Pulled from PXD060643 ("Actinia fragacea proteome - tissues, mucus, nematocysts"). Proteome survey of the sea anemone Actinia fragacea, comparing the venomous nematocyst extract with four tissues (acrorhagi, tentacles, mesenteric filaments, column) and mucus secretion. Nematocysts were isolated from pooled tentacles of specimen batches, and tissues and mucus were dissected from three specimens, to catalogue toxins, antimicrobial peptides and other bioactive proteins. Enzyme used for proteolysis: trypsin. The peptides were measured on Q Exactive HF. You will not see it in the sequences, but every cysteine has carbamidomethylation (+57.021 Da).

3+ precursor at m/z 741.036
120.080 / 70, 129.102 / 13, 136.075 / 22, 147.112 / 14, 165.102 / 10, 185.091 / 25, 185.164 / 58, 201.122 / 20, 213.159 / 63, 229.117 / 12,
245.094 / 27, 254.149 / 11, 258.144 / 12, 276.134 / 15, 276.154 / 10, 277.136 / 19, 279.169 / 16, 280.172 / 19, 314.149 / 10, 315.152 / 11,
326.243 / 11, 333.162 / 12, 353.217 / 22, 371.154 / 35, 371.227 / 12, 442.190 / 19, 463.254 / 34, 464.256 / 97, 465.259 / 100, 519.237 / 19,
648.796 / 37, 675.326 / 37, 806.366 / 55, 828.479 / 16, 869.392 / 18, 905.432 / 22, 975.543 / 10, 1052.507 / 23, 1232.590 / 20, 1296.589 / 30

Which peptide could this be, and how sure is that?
{"VIISAPSADAPM[Oxidation]FVMGVNEEK": "99%"}

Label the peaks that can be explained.
120.080 immonium F; 213.159 b2; 185.164 a2; 806.366 y7; 648.796 y11²⁺; 675.326 y6; 371.154 int(PSAD); 1296.589 y11; 245.094 int(PM[Oxidation]); 185.091 int(PS); 1052.507 y9; 905.432 y8; 201.122 int(IS); 1232.590 y11-CH4SO; 519.237 y4; 442.190 int(PSADA); 869.392 y16²⁺; 147.112 y1; 129.102 y1-H2O; 258.144 y2-H2O; 326.243 b3; 276.154 y2

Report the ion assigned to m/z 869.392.
The annotation at m/z 869.392 is y16²⁺, which stands for the last 16 residues (PSADAPMFVMGVNEEK), charge 2+.

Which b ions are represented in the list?
b2 and b3.

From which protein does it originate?
Glyceraldehyde-3-phosphate dehydrogenase (LOC116300146, A0A6P8I9T7, Actinia tenebrosa), residues 118 to 138.

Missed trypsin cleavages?
No, none.